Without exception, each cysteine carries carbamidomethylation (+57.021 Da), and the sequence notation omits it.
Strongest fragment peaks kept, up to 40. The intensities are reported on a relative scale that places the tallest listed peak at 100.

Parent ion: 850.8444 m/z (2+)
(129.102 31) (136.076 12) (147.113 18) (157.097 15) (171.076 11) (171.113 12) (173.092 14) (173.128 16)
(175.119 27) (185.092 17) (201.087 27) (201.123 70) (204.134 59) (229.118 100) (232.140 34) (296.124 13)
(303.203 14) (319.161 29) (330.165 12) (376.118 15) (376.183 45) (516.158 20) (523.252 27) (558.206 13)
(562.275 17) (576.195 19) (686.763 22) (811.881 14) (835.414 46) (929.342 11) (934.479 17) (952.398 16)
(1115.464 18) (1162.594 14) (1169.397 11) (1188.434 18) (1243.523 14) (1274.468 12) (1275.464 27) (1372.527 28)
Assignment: VETPSEEDCMFGN[+0.9840]GK, 0.99
Chemical formula: C69H105N17O29S2
Matched intensity: 48%
Source protein: Plasminogen (PLG, P00747)
Protein positions: 473-487
Neutral mass: 1699.674 Da
Order not shown by the fragments: V1-E2, S5-E7, D8-M10
Assignments: 129.10 is y1-H2O | 147.11 is y1 | 157.10 is int PS-CO | 185.09 is int PS | 201.12 is a2 | 204.13 is y2 | 229.12 is b2 | 319.16 is y3 | 330.17 is b3 | 376.18 is y4 | 523.25 is y5 | 558.21 is int PSEED | 929.34 is y8 | 1274.47 is y11

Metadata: In terms of species, the sample is from Homo sapiens. The sample: clinical group: histologically normal; time: adult; material: gallbladder; extract: basic reversed-phase peptide fractionation; method: basic reversed-phase fractionation, LTQ Orbitrap Elite; fraction: 15. Dissociation method: HCD.